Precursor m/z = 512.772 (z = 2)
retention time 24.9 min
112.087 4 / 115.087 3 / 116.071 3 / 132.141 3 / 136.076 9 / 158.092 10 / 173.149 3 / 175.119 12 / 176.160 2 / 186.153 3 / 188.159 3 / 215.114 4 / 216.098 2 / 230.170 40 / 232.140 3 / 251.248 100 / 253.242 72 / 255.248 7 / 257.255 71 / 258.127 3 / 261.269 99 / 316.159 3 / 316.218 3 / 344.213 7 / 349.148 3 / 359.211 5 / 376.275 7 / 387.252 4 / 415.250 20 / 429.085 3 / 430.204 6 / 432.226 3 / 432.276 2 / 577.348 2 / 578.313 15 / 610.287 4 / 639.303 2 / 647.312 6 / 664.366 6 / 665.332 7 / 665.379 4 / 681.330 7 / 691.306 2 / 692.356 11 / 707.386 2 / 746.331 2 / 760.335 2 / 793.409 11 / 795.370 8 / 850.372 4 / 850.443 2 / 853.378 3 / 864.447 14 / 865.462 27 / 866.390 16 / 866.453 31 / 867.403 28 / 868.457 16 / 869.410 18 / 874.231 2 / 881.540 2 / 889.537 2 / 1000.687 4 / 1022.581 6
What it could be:
1) [TMT6plex]-NAYNTGR (99%)
PTMs: a TMT 6/10/11-plex tag on the N-terminus
Formula: C40[13C]4H70N13[15N]O14
Monoisotopic mass: 1023.5300 Da
Share of listed intensity explained: 21%
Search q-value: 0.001
Protein match: Fatty acid amide hydrolase 2 (MGAL_10B065968, A0A8B6C851)
Peak assignments: 112.087 -> immonium R-17, 136.076 -> immonium Y, 158.092 -> y1-17, 175.119 -> y1, 215.114 -> y2-17, 230.170 -> whole tag, 232.140 -> y2, 316.159 -> y3-17, 316.218 -> a1, 344.213 -> b1, 387.252 -> a2, 415.250 -> b2, 430.204 -> y4-17, 578.313 -> b3, 681.330 -> y6, 692.356 -> b4, 793.409 -> b5

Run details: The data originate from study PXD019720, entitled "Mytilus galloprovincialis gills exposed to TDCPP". The sample comes from Mytilus galloprovincialis. Recorded for this sample: run type: fraction series; material: gills; mixed conditions: control, solvent control (acetone) and TDCPP 10 µg/L at 7 and 28 days; extract: high pH reversed-phase peptide fraction; fraction: fraction 2. enzyme=trypsin. Which instrument? LTQ Orbitrap Elite.